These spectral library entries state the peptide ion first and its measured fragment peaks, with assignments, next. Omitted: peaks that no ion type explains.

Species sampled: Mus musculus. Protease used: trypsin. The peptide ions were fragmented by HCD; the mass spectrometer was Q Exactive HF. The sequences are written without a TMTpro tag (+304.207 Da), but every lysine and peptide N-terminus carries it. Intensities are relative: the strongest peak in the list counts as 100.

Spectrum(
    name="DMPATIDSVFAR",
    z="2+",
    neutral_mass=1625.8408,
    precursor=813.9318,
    ms2={1207.617: (65, "y11"), 1189.609: (5, "y11-H2O"), 1135.566: (4, "b8"), 1117.555: (5, "b8-H2O"), 1076.577: (30, "y10"), 1048.534: (9, "b7"), 979.524: (5, "y9"), 933.508: (3, "b6"), 908.487: (4, "y8"), 820.423: (10, "b5"), 807.439: (2, "y7"), 802.412: (7, "b5-H2O"), 719.374: (10, "b4"), 694.354: (6, "y6"), 677.327: (3, "y6-NH3"), 648.337: (3, "b3"), 579.327: (100, "y5"), 561.317: (4, "y5-H2O"), 551.284: (19, "b2"), 523.289: (5, "a2"), 498.257: (8, "PATID internal"), 492.294: (4, "y4"), 420.242: (40, "b1"), 393.225: (5, "y3"), 376.199: (9, "y3-NH3"), 334.177: (2, "SVF internal"), 330.167: (3, "TID internal"), 270.145: (4, "PAT internal"), 252.135: (3, "PAT-H2O internal"), 246.157: (3, "y2"), 229.130: (5, "y2-NH3"), 219.113: (3, "FA internal"), 175.119: (26, "y1"), 158.093: (5, "y1-NH3"), 120.081: (5, "immonium F"), 112.088: (3, "immonium R-NH3")}
)
Posterior probability: 99%